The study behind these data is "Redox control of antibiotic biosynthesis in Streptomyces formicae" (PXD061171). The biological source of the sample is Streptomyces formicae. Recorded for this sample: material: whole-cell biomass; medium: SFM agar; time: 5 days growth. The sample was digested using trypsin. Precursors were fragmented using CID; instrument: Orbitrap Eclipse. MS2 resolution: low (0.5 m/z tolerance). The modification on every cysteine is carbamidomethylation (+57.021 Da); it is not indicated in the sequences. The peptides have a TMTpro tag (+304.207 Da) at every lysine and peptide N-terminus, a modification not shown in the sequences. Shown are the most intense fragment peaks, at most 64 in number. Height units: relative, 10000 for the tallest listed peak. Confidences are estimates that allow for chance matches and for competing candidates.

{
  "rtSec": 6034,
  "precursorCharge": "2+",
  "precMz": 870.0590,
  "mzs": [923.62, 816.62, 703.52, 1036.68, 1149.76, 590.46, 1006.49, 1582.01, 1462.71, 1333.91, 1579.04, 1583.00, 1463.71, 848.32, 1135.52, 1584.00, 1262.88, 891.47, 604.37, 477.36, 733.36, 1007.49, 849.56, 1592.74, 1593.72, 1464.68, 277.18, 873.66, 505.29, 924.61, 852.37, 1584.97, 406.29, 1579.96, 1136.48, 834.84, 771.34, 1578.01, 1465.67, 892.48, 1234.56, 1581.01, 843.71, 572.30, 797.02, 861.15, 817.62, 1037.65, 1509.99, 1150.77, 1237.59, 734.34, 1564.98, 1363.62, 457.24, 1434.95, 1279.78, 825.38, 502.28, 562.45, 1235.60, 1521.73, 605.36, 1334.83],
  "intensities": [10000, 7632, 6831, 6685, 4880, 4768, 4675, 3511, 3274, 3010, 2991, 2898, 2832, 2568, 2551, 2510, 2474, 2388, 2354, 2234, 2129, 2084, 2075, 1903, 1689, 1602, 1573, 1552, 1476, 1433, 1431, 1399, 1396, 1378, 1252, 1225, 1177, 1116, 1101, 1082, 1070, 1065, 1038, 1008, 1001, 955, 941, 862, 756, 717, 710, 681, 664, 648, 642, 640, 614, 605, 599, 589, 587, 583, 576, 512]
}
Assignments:
- b1, 406.29
- b2, 477.36
- a3, 562.45
- b3-18, 572.30
- b3, 590.46
- b4, 703.52
- b5, 816.62
- b5 iso1, 817.62
- prec-18^2, 861.15
- b6, 873.66
- y9, 923.62
- y9 iso1, 924.61
- y10, 1036.68
- y10 iso1, 1037.65
- y11, 1149.76
- y11 iso1, 1150.77
- y12, 1262.88
- b10, 1279.78
- y13, 1333.91
- y13 iso1, 1334.83
- b13, 1564.98
Potential peptides: {"TALLLGPPLVALTR": 0.45, "TALLLGPPLVTLAR": 0.40}
More than one sequence is compatible with the scan.